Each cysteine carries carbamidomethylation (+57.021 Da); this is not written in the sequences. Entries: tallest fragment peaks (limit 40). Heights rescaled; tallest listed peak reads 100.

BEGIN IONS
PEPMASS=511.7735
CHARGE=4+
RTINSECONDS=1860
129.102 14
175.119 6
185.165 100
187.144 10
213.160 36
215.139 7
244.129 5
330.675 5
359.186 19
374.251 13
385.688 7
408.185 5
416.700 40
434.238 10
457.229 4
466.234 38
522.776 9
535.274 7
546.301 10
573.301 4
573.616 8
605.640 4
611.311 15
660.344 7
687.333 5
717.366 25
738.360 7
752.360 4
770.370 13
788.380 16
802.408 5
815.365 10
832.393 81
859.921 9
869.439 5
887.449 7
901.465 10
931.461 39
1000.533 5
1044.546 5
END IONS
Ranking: {"IVIDKDNTTIVN(deam)GNGDKAR": 0.99}
Elemental formula: C85H146N26O32; Precursor mass error: +2.6 ppm; Bonds covered: 13 of 18; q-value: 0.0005; Taxon: Sulfurospirillum multivorans
Peak identities:
  175.119 y1
  185.165 a2
  187.144 internal-TI-CO
  213.160 b2
  215.139 internal-TI
  244.129 internal-DK
  330.675 y6++
  359.186 y7++
  374.251 y3
  408.185 y8-NH3++
  416.700 y8++
  457.229 y9-H2O++
  466.234 y9++
  522.776 y10++
  535.274 y15+++
  546.301 y5
  573.301 y11++
  573.616 y16+++
  611.311 y17+++
  660.344 y6
  717.366 y7
  738.360 y14++
  802.408 y15++
  815.365 y8-NH3
  832.393 y8
  859.921 y16++
  931.461 y9
  1000.533 b9
  1044.546 y10

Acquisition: Species in the dataset: Sulfurospirillum multivorans and Sulfurospirillum cavolei NBRC 109482. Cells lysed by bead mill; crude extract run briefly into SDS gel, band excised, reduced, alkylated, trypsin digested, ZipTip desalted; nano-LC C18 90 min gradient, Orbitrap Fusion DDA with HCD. The sample: material: cells; extract: crude extract, short SDS gel cleanup. Proteins were proteolysed with trypsin. Fragmentation by HCD; spectra measured on Orbitrap Fusion.